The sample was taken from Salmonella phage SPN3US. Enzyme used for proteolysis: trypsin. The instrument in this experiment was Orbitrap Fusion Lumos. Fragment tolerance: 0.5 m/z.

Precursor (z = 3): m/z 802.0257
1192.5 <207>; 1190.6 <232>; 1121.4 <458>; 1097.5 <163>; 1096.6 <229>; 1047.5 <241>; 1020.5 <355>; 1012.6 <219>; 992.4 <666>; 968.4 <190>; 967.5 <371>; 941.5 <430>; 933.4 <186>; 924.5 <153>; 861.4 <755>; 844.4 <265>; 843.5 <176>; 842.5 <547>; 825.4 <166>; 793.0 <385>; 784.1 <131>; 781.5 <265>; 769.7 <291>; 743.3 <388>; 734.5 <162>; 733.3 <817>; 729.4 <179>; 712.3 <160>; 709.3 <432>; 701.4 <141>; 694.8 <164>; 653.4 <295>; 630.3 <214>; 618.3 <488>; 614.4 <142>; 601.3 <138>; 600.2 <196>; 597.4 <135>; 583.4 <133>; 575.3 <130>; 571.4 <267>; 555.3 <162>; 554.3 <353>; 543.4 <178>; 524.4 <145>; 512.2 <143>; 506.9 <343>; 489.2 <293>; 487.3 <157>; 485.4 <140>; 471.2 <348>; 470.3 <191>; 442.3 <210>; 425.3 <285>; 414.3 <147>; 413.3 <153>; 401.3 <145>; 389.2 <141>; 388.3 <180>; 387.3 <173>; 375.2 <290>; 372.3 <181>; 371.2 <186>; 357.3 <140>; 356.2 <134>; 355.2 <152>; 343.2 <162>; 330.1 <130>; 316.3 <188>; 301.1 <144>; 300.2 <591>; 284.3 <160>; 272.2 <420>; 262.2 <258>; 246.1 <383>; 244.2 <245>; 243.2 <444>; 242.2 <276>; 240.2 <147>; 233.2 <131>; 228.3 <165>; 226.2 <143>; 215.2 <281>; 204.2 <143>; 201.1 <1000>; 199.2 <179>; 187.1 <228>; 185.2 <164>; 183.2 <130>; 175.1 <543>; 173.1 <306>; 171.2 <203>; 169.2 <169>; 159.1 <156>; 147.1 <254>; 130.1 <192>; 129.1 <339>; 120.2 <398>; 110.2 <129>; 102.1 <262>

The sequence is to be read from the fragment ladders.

A neutral mass of 2403.055 Da follows from the precursor at m/z 802.0257 with charge 3+.

The y series is read from the C-terminus and starts from water plus a proton (19.018):
y1 175.1: +156.1 = R
y2 246.1: +71.0 = A
y3 375.2: +129.1 = E
y4 489.2: +114.0 = N
y5 618.3: +129.1 = E
y6 733.3: +115.0 = D
y7 861.4: +128.1 = K/Q
y8 992.4: +131.0 = M
y9 1121.4: +129.0 = E
y10 1192.5: +71.1 = A
From the last y ion to the whole peptide (MH+): 1211.6 = a stretch that the mass alone does not identify

b series, read from the N-terminus, starting from a proton (1.007):
b2 243.2: +242.2 = a gap that could be E + L/I, or K/Q + N
b ion 614.4: +371.2 = a stretch that the mass alone does not identify
b ion 743.3: +128.9 = E
b ion 842.5: +99.2 = V
b ion 941.5: +99.0 = V
b ion 1012.6: +71.1 = A

Given the precursor mass, the b ion at 1012.6 and the y ion at 1192.5 break bonds that are 200.0 apart: a gap that could be A + E, or L/I + S, or T + V

Putting the steps together: {242.2}{371.2}EVVA{200.0}AEM(K/Q)DENEAR. This is not a full sequence.

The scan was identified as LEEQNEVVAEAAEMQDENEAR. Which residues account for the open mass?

LE weighs 242.127, for the gap of 242.2.
EQN weighs 371.144, for the gap of 371.2.
EA weighs 200.080, for the gap of 200.0.
Calculated mass 2403.050 Da; observed 2403.055 Da.

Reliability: almost certain, 99%
Peak identities:
175.1  y1
246.1  y2
375.2  y3
489.2  y4
618.3  y5
733.3  y6
861.4  y7
992.4  y8
1121.4  y9
1192.5  y10
243.2  b2
614.4  b5
743.3  b6
842.5  b7
941.5  b8
1012.6  b9
571.4  b10^2
357.3  y3-H2O
600.2  y5-H2O
844.4  y7-NH3
825.4  b7-NH3
924.5  b8-NH3
215.2  a2
471.2  y4-H2O or b8^2
734.5  y6 isotope
843.5  b7 isotope